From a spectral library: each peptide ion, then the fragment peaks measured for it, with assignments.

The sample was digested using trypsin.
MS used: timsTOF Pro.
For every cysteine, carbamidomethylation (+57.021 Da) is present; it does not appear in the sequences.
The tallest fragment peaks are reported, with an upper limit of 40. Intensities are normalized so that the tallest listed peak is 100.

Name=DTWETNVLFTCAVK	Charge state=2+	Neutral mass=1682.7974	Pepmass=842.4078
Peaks
MZ 293.111, ab 15
MZ 364.148, ab 34
MZ 385.148, ab 14, assignment b3-H2O
MZ 403.160, ab 14, assignment b3
MZ 413.235, ab 9
MZ 418.176, ab 11
MZ 449.240, ab 19
MZ 477.238, ab 20
MZ 486.255, ab 8
MZ 514.190, ab 11, assignment b4-H2O
MZ 526.323, ab 8
MZ 532.206, ab 8, assignment b4
MZ 549.260, ab 8
MZ 576.303, ab 30
MZ 578.294, ab 27, assignment y5
MZ 590.316, ab 11
MZ 615.237, ab 10, assignment b5-H2O
MZ 633.248, ab 12, assignment b5
MZ 674.351, ab 11
MZ 771.397, ab 75
MZ 803.431, ab 14
MZ 833.404, ab 21, assignment prec-H2O^2+
MZ 838.446, ab 70, assignment y7
MZ 844.469, ab 9
MZ 846.362, ab 19, assignment b7
MZ 884.481, ab 8
MZ 937.517, ab 29, assignment y8
MZ 941.500, ab 23
MZ 998.526, ab 100
MZ 1051.553, ab 27, assignment y9
MZ 1111.612, ab 60
MZ 1152.602, ab 44, assignment y10
MZ 1210.686, ab 16
MZ 1281.662, ab 9, assignment y11
MZ 1431.695, ab 15
MZ 1449.712, ab 60, assignment y12-H2O
MZ 1467.740, ab 13, assignment y12
MZ 1484.671, ab 23
MZ 1682.752, ab 9
MZ 1683.893, ab 25
Conf.: high

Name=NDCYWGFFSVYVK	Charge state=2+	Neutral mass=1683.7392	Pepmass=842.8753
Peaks
MZ 299.096, ab 12
MZ 376.190, ab 24
MZ 390.105, ab 39, assignment b3
MZ 409.243, ab 26, assignment y3
MZ 415.183, ab 14
MZ 462.159, ab 43
MZ 523.256, ab 18
MZ 525.172, ab 16, assignment a4
MZ 553.169, ab 13, assignment b4
MZ 571.634, ab 15
MZ 595.345, ab 33, assignment y5
MZ 636.346, ab 25
MZ 696.363, ab 18
MZ 711.254, ab 17, assignment a5
MZ 719.382, ab 15
MZ 736.346, ab 21
MZ 739.244, ab 12, assignment b5
MZ 742.414, ab 19, assignment y6
MZ 751.371, ab 40
MZ 864.453, ab 26
MZ 870.498, ab 18
MZ 889.477, ab 29, assignment y7
MZ 946.501, ab 100, assignment y8
MZ 966.503, ab 11
MZ 993.447, ab 23
MZ 1052.512, ab 14
MZ 1056.552, ab 12
MZ 1064.532, ab 24
MZ 1132.578, ab 81, assignment y9
MZ 1214.600, ab 24
MZ 1295.631, ab 14, assignment y10
MZ 1359.609, ab 16
MZ 1476.773, ab 15
MZ 1512.802, ab 12
MZ 1613.829, ab 37
MZ 1683.963, ab 13
MZ 1701.908, ab 12
MZ 1712.891, ab 31
MZ 1859.968, ab 36
MZ 2002.035, ab 26
Conf.: high